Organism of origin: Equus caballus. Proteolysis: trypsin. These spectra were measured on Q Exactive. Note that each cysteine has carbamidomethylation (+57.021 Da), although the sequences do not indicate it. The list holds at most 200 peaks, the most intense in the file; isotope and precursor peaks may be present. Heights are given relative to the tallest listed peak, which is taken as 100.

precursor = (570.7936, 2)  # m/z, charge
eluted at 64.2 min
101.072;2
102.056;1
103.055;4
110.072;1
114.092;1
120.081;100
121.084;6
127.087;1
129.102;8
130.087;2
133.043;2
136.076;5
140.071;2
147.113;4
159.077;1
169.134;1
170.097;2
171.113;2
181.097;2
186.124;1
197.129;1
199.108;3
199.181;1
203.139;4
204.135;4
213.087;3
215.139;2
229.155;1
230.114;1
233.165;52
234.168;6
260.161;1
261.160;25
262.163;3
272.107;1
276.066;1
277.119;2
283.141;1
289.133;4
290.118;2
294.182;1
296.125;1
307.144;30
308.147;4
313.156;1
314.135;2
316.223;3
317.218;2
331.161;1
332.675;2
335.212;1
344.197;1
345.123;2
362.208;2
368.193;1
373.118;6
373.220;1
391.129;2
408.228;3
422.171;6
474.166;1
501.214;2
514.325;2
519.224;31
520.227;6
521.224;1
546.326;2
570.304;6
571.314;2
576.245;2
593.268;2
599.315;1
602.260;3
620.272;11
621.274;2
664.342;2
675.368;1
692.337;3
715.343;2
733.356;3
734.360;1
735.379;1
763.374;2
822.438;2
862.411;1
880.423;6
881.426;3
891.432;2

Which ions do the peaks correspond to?
147.113 y1 +K, 307.144 y2 +C, 422.171 y3 +D, 519.224 y4 +P, 620.272 y5 +T, 733.356 y6 +L, 880.423 y7 +F, 261.160 b2 +FL, 408.228 b3 +F, 129.102 y1-H2O, 130.087 y1-NH3, 289.133 y2-H2O, 290.118 y2-NH3, 501.214 y4-H2O, 602.260 y5-H2O, 715.343 y6-H2O, 862.411 y7-H2O, 233.165 a2, 171.113 internal TP-CO, 181.097 internal TP-H2O, 197.129 internal LT-H2O, 199.108 internal TP, 213.087 internal PD, 215.139 internal LT, 276.066 internal DC, 296.125 internal TPD-H2O, 314.135 internal TPD, 344.197 internal FLT-H2O, 362.208 internal FLT, 373.118 internal PDC, 474.166 internal TPDC, 120.081 Imm-F, 133.043 Imm-C(cam), 121.084 Imm-F+i, 234.168 a2+i, 262.163 b2+i, 308.147 y2+i, 520.227 y4+i, 621.274 y5+i, 734.360 y6+i, 881.426 y7+i

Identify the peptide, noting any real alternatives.
FLFLTPDCK (99%)

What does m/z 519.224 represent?
The m/z 519.224 peak is y4, meaning the last 4 residues (PDCK), charge 1+.

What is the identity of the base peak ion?
The ion Imm-F accounts for m/z 120.081: the immonium ion of phenylalanine.

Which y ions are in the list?
y1, y2, y3, y4, y5, y6 and y7.

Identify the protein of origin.
Thiol proteinase inhibitor (KNG1, A0A5F5PUE2), residues 213 to 221.